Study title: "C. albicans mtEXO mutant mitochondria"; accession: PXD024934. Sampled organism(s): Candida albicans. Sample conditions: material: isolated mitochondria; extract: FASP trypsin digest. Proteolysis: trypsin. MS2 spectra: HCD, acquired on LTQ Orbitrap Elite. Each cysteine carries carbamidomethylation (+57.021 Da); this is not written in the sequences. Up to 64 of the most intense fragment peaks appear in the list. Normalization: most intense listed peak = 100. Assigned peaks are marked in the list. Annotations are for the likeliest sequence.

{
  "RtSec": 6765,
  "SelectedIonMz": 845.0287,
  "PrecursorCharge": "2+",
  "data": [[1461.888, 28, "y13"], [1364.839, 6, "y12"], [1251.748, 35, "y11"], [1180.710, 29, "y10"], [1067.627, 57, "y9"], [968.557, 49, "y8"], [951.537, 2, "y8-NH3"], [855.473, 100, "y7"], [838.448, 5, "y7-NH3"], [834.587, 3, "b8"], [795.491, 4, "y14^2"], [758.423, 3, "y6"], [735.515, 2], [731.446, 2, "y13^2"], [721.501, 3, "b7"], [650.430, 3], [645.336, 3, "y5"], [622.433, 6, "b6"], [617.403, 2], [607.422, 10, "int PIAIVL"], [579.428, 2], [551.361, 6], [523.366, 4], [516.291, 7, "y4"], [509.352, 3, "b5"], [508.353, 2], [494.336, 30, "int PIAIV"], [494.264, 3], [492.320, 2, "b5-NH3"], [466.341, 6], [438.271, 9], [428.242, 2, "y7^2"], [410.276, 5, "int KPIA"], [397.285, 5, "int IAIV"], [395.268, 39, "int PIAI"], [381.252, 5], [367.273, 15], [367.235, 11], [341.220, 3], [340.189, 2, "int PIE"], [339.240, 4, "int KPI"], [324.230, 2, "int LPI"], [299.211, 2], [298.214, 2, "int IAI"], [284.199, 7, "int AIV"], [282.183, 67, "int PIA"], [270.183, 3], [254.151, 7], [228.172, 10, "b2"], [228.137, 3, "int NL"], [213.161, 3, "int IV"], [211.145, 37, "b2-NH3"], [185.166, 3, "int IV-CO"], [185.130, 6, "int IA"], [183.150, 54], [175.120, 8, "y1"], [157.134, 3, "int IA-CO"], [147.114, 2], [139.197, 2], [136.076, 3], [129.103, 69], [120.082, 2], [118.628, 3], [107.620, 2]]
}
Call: VKPIAIVLPIENNLR - 99%
Modified residues: none
Monoisotopic mass: 1688.0349 Da
Precursor error: +4.7 ppm
Backbone bonds with an ion: 12 of 14
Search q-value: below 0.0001
Protein match: Long-chain fatty acid-CoA ligase (FAA4, A0A1D8PU56)
Residues: 591-605
Species: Candida albicans
Measured neutral mass: 1688.043 Da
Residues the ladder does not order: N12-L14